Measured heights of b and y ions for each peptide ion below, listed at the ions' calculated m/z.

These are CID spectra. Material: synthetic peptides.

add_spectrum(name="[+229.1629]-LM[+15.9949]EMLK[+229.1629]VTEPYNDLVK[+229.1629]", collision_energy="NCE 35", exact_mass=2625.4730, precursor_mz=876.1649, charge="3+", peaks=[(343.254,9,"b1"),(376.276,36,"y1"),(475.344,18,"y2"),(588.428,45,"y3"),(610.861,18,"b6^2"),(660.395,27,"b7^2"),(703.455,18,"y4"),(710.919,18,"b8^2"),(775.440,100,"b9^2"),(817.498,18,"y5"),(905.498,9,"b11^2"),(1004.581,18,"y13^2"),(1020.033,55,"b13^2"),(1076.575,18,"b14^2"),(1077.614,91,"y7"),(1126.109,18,"b15^2"),(1206.657,9,"y8"),(1307.704,18,"y9")])

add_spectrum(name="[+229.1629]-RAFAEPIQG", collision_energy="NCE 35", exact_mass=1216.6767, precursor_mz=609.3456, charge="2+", peaks=[(204.098,5,"y2"),(338.211,2,"b4^2"),(386.271,2,"b1"),(402.732,11,"b5^2"),(414.235,10,"y4"),(451.258,14,"b6^2"),(457.308,2,"b2"),(507.800,20,"b7^2"),(543.277,10,"y5"),(571.830,100,"b8^2"),(604.377,2,"b3"),(675.414,4,"b4"),(804.457,23,"b5"),(832.420,4,"y8"),(901.509,2,"b6"),(1014.593,17,"b7")])

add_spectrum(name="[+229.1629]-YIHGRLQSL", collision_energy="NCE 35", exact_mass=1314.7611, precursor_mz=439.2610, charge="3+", peaks=[(132.102,5,"y1"),(219.134,12,"y2"),(308.692,5,"y5^2"),(322.192,34,"b3^2"),(347.193,1,"y3"),(350.703,3,"b4^2"),(393.234,11,"b1"),(405.733,20,"y7^2"),(428.753,16,"b5^2"),(462.275,1,"y8^2"),(485.295,9,"b6^2"),(506.318,76,"b2"),(549.325,75,"b7^2"),(592.841,100,"b8^2"),(616.378,3,"y5"),(643.377,1,"b3"),(673.399,68,"y6"),(810.458,3,"y7")])

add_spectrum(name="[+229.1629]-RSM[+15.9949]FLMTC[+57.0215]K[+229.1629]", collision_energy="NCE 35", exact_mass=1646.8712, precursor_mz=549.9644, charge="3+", peaks=[(376.276,50,"y1"),(441.243,25,"y5^2"),(506.270,50,"b6^2"),(536.306,75,"y2"),(637.354,100,"y3"),(768.395,50,"y4")])

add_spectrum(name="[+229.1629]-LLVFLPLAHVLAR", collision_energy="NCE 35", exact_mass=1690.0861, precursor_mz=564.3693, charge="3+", peaks=[(175.119,5,"y1"),(229.658,1,"y4^2"),(298.187,19,"y5^2"),(333.706,3,"y6^2"),(343.254,3,"b1"),(359.240,10,"y3"),(390.248,1,"y7^2"),(438.774,100,"y8^2"),(458.309,33,"y4"),(495.316,14,"y9^2"),(595.367,43,"y5"),(617.400,13,"b9^2"),(618.385,7,"y11^2"),(666.405,33,"y6"),(666.934,27,"b10^2"),(674.927,2,"y12^2"),(702.475,63,"b4"),(723.476,2,"b11^2"),(758.994,8,"b12^2"),(779.489,12,"y7"),(815.559,75,"b5"),(876.541,50,"y8"),(989.625,2,"y9"),(1025.696,10,"b7"),(1096.733,7,"b8")])

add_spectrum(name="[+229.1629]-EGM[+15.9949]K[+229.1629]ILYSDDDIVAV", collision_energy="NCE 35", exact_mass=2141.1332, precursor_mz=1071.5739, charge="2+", peaks=[(359.213,2,"b1"),(655.383,7,"b7^2"),(698.899,2,"b8^2"),(756.413,24,"b9^2"),(790.443,1,"y12^2"),(813.926,29,"b10^2"),(871.440,100,"b11^2"),(920.528,2,"b4"),(927.982,82,"b12^2"),(977.516,67,"b13^2"),(996.452,2,"y9"),(1013.034,80,"b14^2"),(1033.612,4,"b5"),(1146.696,5,"b6"),(1309.759,4,"b7"),(1783.935,1,"y14")])

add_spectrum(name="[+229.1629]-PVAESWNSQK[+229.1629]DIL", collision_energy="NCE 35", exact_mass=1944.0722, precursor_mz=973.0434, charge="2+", peaks=[(426.291,8,"b2"),(497.328,8,"b3"),(626.371,16,"b4"),(660.361,2,"y9^2"),(713.403,41,"b5"),(717.471,6,"y4"),(760.401,4,"y11^2"),(793.441,13,"b10^2"),(809.936,2,"y12^2"),(845.529,12,"y5"),(850.954,100,"b11^2"),(899.482,34,"b6"),(907.496,45,"b12^2"),(932.561,14,"y6"),(1013.525,8,"b7"),(1046.604,12,"y7"),(1100.557,4,"b8"),(1228.616,5,"b9"),(1232.684,8,"y8"),(1319.716,14,"y9"),(1448.758,6,"y10"),(1519.795,7,"y11"),(1585.874,1,"b10")])

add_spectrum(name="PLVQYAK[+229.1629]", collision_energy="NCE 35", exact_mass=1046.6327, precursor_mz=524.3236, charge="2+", peaks=[(211.144,34,"b2"),(310.213,25,"b3"),(369.721,6,"y4^2"),(376.276,55,"y1"),(419.255,15,"y5^2"),(438.271,29,"b4"),(447.313,100,"y2"),(475.797,12,"y6^2"),(601.334,34,"b5"),(610.376,88,"y3"),(672.372,17,"b6"),(738.435,73,"y4"),(837.503,34,"y5"),(950.587,5,"y6")])

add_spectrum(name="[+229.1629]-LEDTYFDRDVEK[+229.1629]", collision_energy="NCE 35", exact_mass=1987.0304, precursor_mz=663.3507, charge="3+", peaks=[(343.254,3,"b1"),(376.276,12,"y1"),(438.261,43,"y5^2"),(472.297,5,"b2"),(495.775,1,"y6^2"),(505.318,12,"y2"),(569.309,1,"y7^2"),(587.324,50,"b3"),(604.387,15,"y3"),(635.319,9,"b8^2"),(650.840,3,"y8^2"),(688.371,5,"b4"),(692.833,22,"b9^2"),(701.364,100,"y9^2"),(719.414,13,"y4"),(742.367,2,"b10^2"),(758.878,9,"y10^2"),(806.888,9,"b11^2"),(823.399,10,"y11^2"),(851.435,10,"b5"),(875.515,1,"y5"),(998.503,4,"b6"),(1113.530,18,"b7")])

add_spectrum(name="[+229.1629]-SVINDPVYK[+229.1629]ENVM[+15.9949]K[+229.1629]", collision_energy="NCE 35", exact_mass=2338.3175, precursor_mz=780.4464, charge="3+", peaks=[(737.937,8,"b9^2"),(758.425,100,"b5"),(791.457,62,"y9^2"),(859.480,8,"b11^2"),(909.014,8,"b12^2")])

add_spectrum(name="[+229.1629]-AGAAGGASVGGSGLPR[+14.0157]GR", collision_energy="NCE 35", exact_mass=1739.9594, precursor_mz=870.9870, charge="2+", peaks=[(301.207,14,"b1"),(358.229,19,"b2"),(402.257,5,"y3"),(429.266,42,"b3"),(485.283,2,"y10^2"),(499.310,17,"y4"),(500.303,44,"b4"),(528.799,3,"y11^2"),(557.324,25,"b5"),(564.318,3,"y12^2"),(592.828,2,"y13^2"),(612.394,8,"y5"),(614.346,28,"b6"),(621.339,6,"y14^2"),(656.858,22,"y15^2"),(669.415,11,"y6"),(685.383,44,"b7"),(692.376,6,"y16^2"),(720.887,17,"y17^2"),(755.420,39,"b16^2"),(756.448,29,"y7"),(772.415,73,"b8"),(783.931,100,"b17^2"),(813.469,23,"y8"),(871.484,2,"b9"),(928.505,21,"b10"),(969.559,9,"y10"),(985.526,17,"b11"),(1056.591,12,"y11"),(1072.558,17,"b12"),(1127.628,6,"y12"),(1129.580,23,"b13"),(1184.649,9,"y13"),(1241.671,17,"y14"),(1242.664,96,"b14"),(1312.708,9,"y15"),(1339.717,3,"b15"),(1383.745,6,"y16"),(1440.767,6,"y17"),(1509.833,18,"b16"),(1566.855,24,"b17")])